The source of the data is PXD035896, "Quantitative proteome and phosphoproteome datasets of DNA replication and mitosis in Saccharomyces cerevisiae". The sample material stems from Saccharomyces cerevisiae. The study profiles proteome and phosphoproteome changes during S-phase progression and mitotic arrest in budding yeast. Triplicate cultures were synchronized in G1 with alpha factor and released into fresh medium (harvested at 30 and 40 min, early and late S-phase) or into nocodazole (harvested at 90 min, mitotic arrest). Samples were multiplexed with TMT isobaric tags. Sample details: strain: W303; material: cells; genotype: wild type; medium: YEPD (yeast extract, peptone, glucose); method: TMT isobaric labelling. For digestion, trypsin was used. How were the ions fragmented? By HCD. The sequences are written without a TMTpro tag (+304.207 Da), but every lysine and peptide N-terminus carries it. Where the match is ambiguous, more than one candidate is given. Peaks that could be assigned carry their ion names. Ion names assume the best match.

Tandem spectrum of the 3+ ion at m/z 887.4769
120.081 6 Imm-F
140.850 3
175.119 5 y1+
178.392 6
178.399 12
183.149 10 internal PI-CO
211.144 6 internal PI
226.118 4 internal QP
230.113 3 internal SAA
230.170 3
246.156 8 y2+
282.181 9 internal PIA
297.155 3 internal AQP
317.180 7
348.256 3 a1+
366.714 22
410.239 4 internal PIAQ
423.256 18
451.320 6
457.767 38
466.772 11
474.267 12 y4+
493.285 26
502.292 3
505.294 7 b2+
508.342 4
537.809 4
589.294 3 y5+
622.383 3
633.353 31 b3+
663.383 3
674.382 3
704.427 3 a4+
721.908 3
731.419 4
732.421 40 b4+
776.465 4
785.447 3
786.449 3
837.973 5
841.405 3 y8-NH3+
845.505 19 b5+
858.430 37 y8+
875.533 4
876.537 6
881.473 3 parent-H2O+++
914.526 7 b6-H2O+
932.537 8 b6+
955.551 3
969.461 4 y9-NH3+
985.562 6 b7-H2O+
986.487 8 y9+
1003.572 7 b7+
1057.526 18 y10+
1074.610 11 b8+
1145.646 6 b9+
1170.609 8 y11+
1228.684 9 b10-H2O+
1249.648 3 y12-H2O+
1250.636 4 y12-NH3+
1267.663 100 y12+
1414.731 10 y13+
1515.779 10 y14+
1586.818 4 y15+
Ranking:
1) AEQVLSAAATFPIAQPATDVEAR (very strong)
Mods: only the fixed ones
Chemical formula: C111[13C]7H191N29[15N]2O38
Theoretical neutral mass: 2659.4142 Da
Precursor mass error: -2.0 ppm
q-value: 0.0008
Specificity: one end was not made by the enzyme